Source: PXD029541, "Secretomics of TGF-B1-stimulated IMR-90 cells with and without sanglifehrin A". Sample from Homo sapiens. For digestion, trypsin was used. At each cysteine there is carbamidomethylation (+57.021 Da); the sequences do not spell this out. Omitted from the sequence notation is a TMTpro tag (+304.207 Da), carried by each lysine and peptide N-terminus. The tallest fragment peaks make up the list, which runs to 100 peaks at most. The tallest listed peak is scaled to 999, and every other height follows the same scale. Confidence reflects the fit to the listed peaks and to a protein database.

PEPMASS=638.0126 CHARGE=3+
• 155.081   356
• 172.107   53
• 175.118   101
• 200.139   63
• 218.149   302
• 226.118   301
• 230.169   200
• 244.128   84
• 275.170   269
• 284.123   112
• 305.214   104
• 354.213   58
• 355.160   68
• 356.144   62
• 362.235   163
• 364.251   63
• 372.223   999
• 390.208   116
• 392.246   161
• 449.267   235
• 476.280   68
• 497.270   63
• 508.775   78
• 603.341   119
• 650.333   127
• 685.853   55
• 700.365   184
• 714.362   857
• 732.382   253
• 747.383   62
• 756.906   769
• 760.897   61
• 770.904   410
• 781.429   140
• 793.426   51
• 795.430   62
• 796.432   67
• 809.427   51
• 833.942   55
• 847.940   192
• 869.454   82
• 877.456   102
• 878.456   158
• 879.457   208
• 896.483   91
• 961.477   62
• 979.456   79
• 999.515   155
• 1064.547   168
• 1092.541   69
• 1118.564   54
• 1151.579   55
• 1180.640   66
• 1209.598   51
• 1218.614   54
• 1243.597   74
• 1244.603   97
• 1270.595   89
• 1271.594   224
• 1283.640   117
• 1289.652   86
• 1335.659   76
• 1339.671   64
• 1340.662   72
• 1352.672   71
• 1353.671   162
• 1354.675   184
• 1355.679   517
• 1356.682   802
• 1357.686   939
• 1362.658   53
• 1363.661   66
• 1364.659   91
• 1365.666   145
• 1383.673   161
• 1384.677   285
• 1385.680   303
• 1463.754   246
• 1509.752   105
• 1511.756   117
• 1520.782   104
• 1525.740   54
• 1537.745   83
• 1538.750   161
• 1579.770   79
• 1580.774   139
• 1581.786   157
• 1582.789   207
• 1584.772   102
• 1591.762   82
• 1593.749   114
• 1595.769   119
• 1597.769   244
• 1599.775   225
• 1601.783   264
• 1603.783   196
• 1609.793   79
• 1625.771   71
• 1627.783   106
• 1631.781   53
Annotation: 175.12: y1 +R | 390.21: y3 +SQ | 476.28: y5 2+ +KE | 1520.78: y10 | 760.90: y10 2+ | 392.25: b1 +S | 747.38: b4 +PEE | 961.48: b6 +VD | 869.45: b10 2+ | 796.43: b9-H2O 2+ | 364.25: a1 | 305.21: cleaved tag
Leading candidate: SPEEVDKESQR, probable, 90%
Modified residues: only the fixed ones
Calculated monoisotopic mass: 1911.0195 Da
Cleavages seen: 5 of 10
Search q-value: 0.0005
From protein: Nestin (NES, P48681)
Measured neutral mass: 1911.016 Da